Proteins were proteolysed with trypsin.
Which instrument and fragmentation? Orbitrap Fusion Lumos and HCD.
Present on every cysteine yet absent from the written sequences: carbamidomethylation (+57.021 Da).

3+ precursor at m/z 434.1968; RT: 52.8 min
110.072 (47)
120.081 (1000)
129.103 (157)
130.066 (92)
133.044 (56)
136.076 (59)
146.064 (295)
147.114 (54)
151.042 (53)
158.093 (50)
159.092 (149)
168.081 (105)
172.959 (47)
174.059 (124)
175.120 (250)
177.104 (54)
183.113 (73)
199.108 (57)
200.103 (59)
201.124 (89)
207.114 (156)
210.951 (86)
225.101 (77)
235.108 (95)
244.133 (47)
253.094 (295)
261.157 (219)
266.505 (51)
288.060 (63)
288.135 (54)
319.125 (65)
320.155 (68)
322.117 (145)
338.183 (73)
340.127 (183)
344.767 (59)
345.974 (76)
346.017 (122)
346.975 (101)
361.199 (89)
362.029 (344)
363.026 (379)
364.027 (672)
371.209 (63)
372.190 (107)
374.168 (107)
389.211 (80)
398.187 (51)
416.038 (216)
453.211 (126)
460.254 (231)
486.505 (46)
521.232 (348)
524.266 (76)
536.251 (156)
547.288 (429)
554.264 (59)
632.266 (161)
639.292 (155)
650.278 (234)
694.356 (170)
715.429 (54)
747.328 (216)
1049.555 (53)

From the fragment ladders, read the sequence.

With a charge of 3+, the precursor at m/z 434.1968 amounts to 1299.569 Da as a neutral molecule.

Stepping through the y ions from the C-terminus, beginning from water plus a proton (19.018):
y1 175.120: +156.102 = R
y2 361.199: +186.079 = W
y3 521.232: +160.033 = C(+57.02)
y4 650.278: +129.046 = E
y5 747.328: +97.050 = P
From: last y ion; to: whole peptide (MH+); difference: 553.25 = a gap of unknown composition

The b ions, taken from the N-terminus, build up from a proton (1.007):
b2 253.094: +252.087 = a gap that could be D + H
b3 340.127: +87.033 = S
b4 453.211: +113.084 = L/I
b5 554.264: +101.053 = T

Sequence with mass gaps: (252.087 Da)SLTPECWR. Read L as L or I.

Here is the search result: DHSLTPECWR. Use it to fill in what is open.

DH weighs 252.086, for the gap of 252.087.
Total: 1299.567 Da calculated, 1299.569 Da from the precursor.

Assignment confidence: very strong
Peak annotations: imm. H at 110.07, imm. C(cam) at 133.04, y1-17 at 158.09, imm. W at 159.09, y1 at 175.12, a2 at 225.10, b2 at 253.09, b3-18 at 322.12, internal HSL at 338.18, b3 at 340.13, y2 at 361.20, y5^2 at 374.17, b4 at 453.21, y3 at 521.23, b5-18 at 536.25, b5 at 554.26, y4-18 at 632.27, y4 at 650.28, y5 at 747.33